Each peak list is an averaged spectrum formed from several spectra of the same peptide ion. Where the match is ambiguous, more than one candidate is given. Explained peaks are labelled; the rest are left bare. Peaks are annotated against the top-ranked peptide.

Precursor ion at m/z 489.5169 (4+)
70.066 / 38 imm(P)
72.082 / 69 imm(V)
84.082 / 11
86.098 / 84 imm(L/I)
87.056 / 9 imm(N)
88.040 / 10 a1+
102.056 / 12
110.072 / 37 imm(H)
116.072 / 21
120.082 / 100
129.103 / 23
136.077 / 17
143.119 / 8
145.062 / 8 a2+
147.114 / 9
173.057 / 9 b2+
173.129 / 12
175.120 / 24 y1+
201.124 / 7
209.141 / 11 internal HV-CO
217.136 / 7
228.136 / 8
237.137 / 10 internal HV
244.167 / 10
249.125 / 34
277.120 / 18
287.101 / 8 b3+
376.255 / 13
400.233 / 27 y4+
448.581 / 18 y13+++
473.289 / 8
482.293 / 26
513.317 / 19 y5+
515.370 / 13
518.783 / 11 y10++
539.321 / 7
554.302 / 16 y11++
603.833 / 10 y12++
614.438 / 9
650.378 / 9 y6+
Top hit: DGNVIIHVAN[Deamidated]GITHIGPAR - almost certain
Modifications: deamidation on N10
Calculated mass: 1954.0385 Da
Matched intensity: 53%
Protein match: 2-dehydropantoate 2-reductase (panE, P0A9J4)
Location: 125-143
Species: Escherichia coli
Order not fixed by the main ion series: D1-G2, V4-I6, N10-T13, G16-A18

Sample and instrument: The analysed material came from Escherichia coli. Which fragmentation method? HCD.